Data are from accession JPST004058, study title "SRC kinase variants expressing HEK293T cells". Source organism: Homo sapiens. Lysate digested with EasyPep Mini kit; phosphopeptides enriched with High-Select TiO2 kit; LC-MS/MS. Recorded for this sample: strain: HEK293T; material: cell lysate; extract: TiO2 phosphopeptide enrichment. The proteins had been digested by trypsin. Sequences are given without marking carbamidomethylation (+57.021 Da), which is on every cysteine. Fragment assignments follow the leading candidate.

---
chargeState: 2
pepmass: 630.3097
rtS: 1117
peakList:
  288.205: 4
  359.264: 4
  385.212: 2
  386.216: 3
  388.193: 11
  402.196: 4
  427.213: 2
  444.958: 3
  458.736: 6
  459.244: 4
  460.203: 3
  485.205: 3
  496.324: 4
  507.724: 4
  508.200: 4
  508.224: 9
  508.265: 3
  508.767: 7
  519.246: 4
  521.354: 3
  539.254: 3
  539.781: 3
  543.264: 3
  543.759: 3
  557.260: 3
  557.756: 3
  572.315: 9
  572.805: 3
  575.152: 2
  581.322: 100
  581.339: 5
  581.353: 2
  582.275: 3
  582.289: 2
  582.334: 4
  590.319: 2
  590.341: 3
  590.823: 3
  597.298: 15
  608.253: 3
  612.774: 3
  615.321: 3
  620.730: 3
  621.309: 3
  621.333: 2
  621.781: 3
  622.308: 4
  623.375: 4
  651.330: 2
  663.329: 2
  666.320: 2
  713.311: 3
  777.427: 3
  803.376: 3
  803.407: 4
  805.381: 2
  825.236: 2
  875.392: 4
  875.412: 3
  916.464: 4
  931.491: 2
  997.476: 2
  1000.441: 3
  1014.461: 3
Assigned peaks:
y3 +IVK: 359.264
y4 +H: 496.324
y5 +S[Phospho]: 663.329
y7 +PD: 875.412
b3 +LRD: 385.212
b5 +PD: 597.298
b8 2+ +S[Phospho]HI: 507.724
b9 2+ +V: 557.260
y7-H3PO4: 777.427
b6-H3PO4: 666.320
b7-H3PO4: 803.376
b7-H3PO4 2+: 402.196
b8-H3PO4: 916.464
b8-H3PO4 2+: 458.736
b9-H3PO4 2+: 508.265
prec-H3PO4 2+: 581.322
prec-H2O 2+: 621.309
b9 2+ iso1: 557.756
Proposed sequence: LRDPDS[Phospho]HIVK
P(correct): 99%
Mods: phosphorylation on S6
Explained intensity: 51%
Bonds covered: 6 of 9
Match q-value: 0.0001
Protein match: KIF-binding protein (KIFBP, Q96EK5)
Location: 495-504
Species: Homo sapiens
Neutral mass: 1258.605 Da